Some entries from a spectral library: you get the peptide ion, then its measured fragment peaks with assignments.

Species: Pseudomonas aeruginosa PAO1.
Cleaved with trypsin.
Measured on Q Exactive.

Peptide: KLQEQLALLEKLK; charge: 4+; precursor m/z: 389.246
(101.069, 107) = imm Q, (101.108, 31) = a1, (102.055, 153) = imm E, (129.066, 89),
(129.102, 999) = y1-H2O, (130.049, 27), (130.086, 81) = y1-NH3, (147.112, 91) = y1,
(157.133, 341), (167.055, 20), (178.053, 182), (180.048, 48),
(185.128, 166), (194.129, 20), (195.076, 45), (195.112, 141),
(197.128, 72), (197.164, 72), (199.179, 109), (207.148, 28),
(212.139, 53), (213.087, 33), (215.139, 27), (222.123, 52),
(223.065, 34), (224.176, 122) = b2-H2O, (225.159, 51) = b2-NH3, (227.174, 42),
(240.097, 75), (240.134, 203), (241.081, 59), (242.149, 31),
(242.186, 223) = b2, (243.133, 36), (258.108, 58), (258.144, 50),
(259.211, 23), (260.195, 124) = y2, (270.180, 34), (298.211, 35) = internal-LAL,
(308.159, 44), (325.223, 30), (335.207, 61), (336.154, 37),
(346.077, 26), (352.234, 61) = b3-H2O, (353.216, 141) = b3-NH3, (370.243, 58) = b3,
(371.229, 104) = internal-LEK, (371.283, 23), (407.192, 19), (409.243, 20),
(419.191, 48), (466.301, 57), (481.271, 21) = b4-H2O, (484.313, 132) = internal-LLEK,
(499.318, 42) = y4-H2O, (516.314, 97), (517.331, 230) = y4, (547.283, 22),
(579.386, 22), (630.417, 260) = y5, (743.502, 63) = y6, (814.533, 37) = y7
Est. probability: 99%